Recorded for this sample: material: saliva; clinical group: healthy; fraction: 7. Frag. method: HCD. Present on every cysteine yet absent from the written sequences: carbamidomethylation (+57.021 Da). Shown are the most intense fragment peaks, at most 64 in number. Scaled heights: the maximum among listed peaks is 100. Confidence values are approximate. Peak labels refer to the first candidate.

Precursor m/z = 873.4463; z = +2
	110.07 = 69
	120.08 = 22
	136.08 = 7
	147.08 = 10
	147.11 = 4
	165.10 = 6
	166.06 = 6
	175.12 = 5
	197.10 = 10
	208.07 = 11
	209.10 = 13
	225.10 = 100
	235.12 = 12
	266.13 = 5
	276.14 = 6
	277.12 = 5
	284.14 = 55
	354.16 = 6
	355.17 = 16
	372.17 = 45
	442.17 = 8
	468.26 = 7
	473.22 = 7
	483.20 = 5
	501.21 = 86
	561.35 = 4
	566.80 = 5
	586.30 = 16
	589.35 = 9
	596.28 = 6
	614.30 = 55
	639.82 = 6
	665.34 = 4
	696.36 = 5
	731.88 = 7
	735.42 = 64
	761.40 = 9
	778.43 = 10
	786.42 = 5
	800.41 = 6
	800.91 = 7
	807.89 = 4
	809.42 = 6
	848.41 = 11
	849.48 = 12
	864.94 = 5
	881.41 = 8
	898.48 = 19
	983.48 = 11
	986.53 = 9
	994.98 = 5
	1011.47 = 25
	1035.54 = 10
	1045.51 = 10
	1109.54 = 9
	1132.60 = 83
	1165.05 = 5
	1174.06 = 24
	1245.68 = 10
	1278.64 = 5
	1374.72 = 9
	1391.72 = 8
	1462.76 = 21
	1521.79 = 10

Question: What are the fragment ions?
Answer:
225.10 b2
501.21 b4
1132.60 y10
110.07 imm(H)
735.42 y7
284.14 y2
614.30 b5
372.17 b3
1011.47 b8
120.08 imm(F)
1462.76 b13
898.48 y8
586.30 a5
355.17 y3
209.10 internal-AH
235.12 internal-PH
848.41 b7
983.48 a8
1521.79 y13
1035.54 y9
1245.68 y11
147.08 y1
197.10 a2
589.35 internal-PGLLAH
761.40 y13(2+)
1374.72 y12
1391.72 b12
136.08 imm(Y)
473.22 a4
468.26 y4
731.88 b13(2+)
800.91 b14(2+) M+1
639.82 b11(2+)
800.41 b14(2+)
596.28 b5-H2O
354.16 b3-H2O
266.13 y2-H2O
696.36 b12(2+)
566.80 y10(2+)
1278.64 b11
483.20 b4-H2O
277.12 internal-FE
665.34 internal-PHYPGL

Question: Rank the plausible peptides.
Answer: SHFELPHYPGLLAHQ
Estimated confidence: firm

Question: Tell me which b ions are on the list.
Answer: b2, b3, b4, b5, b7, b8, b11, b12, b13 and b14.

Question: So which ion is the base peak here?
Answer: Peak m/z 225.10 -> b2: the first 2 residues (SH), charge 1+.

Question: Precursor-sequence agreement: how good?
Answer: The theoretical m/z is 873.4415, which gives an error of +5.4 ppm.